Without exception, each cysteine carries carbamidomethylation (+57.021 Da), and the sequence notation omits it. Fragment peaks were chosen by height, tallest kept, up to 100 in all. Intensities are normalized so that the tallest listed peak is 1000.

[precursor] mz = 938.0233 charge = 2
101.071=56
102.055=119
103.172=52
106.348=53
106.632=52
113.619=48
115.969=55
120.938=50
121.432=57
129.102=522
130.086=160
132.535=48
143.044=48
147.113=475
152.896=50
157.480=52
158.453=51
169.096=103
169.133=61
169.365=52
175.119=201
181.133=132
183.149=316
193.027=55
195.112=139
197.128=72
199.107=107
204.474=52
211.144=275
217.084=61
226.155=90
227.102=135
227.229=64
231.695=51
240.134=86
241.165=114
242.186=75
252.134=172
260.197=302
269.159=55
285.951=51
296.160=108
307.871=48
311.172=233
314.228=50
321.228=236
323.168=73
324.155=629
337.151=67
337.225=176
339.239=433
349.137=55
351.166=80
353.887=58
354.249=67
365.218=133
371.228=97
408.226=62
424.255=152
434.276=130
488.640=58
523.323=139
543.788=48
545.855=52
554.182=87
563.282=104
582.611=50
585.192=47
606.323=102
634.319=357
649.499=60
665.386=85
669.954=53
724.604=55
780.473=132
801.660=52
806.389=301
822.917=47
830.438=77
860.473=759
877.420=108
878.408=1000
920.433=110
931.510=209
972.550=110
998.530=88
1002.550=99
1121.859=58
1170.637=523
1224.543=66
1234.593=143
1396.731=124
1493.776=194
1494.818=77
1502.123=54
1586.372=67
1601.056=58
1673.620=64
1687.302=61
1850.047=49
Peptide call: [+43.0058]-KPLPPEPAAAPVSTSELK (prob. 0.80) or K[+43.0058]PLPPEPAAAPVSTSELK (prob. 0.20)
Protein match: Tyrosine-protein kinase BTK (BTK, Q06187)
Taxon: Homo sapiens
Neutral mass: 1874.032 Da
Labelled peaks for the leading candidate: 860.47 y8; 324.16 int. PPE; 1170.64 y12; 129.10 y1-18; 147.11 y1; 260.20 y2; 311.17 int. PAAA; 931.51 y9; 1493.78 y15; 252.13 b2-17; 130.09 y1-17; 365.22 b3-17; 1396.73 y14; 102.06 Imm-E; 241.17 a2; 563.28 int. PPEPAA; 1002.55 y10; 371.23 y3-18; 998.53 b10-17; 240.13 int. PAA; 242.19 y2-18; 354.25 a3; 408.23 int. PAAAP; 269.16 b2

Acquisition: The sample analysed here came from Homo sapiens. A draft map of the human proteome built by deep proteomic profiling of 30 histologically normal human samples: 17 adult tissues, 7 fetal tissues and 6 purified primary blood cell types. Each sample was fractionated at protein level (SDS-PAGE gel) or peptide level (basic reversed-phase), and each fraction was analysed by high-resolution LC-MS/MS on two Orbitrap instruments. Experimental condition: clinical group: histologically normal; time: adult; material: platelets; extract: basic reversed-phase peptide fractionation; method: basic reversed-phase fractionation, LTQ Orbitrap Velos; fraction: 16. The protein sample was treated with trypsin for digestion. Fragmented by HCD.